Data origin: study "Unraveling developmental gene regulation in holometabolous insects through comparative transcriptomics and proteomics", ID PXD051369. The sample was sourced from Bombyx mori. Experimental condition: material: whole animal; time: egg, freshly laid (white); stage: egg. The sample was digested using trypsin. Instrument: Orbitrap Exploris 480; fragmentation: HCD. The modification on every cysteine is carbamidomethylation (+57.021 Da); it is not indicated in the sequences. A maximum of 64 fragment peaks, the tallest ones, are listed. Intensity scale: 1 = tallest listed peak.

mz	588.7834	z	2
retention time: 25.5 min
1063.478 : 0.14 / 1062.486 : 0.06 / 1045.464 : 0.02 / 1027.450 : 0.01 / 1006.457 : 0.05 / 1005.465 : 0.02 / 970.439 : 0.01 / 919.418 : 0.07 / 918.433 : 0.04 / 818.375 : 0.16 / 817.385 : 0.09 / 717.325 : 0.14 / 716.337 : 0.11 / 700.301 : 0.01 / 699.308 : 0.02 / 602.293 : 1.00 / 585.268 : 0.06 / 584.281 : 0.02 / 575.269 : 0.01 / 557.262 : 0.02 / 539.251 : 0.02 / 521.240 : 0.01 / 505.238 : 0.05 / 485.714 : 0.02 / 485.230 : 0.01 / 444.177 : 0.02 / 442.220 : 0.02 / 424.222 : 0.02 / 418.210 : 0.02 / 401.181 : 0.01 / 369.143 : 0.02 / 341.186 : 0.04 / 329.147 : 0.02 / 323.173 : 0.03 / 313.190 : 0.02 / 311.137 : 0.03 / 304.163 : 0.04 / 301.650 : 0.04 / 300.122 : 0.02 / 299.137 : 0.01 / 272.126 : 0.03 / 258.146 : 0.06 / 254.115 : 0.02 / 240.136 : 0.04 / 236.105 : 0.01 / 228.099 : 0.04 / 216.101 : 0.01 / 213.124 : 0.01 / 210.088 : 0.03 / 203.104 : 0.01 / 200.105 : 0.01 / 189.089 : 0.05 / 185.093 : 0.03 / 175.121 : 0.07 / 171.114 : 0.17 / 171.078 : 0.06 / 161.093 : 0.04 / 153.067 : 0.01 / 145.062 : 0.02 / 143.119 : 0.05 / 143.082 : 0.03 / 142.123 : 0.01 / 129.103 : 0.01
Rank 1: LGSTTN(deam)PSNER
Est. probability: 0.98
Calculated monoisotopic mass: 1175.5418 Da; Explained intensity: 76%; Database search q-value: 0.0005; Stretches of unproven order: none
Peaks accounted for: 143.119 = a2+, 145.062 = internal GS, 161.093 = internal ST-CO, 171.078 = internal ST-H2O, 171.114 = b2+, 175.121 = y1+, 185.093 = internal PS, 189.089 = internal ST, 203.104 = internal TT, 240.136 = b3-H2O+, 258.146 = b3+, 299.137 = internal PSN, 300.122 = internal N(deam)PS, 301.650 = y5++, 304.163 = y2+, 341.186 = b4-H2O+, 401.181 = y3-NH3+, 418.210 = y3+, 505.238 = y4+, 557.262 = b6-H2O+, 575.269 = b6+, 584.281 = y5-H2O+, 585.268 = y5-NH3+, 602.293 = y5+, 699.308 = y6-H2O+, 700.301 = y6-NH3+, 717.325 = y6+, 818.375 = y7+, 919.418 = y8+, 1006.457 = y9+, 1045.464 = y10-H2O+, 1063.478 = y10+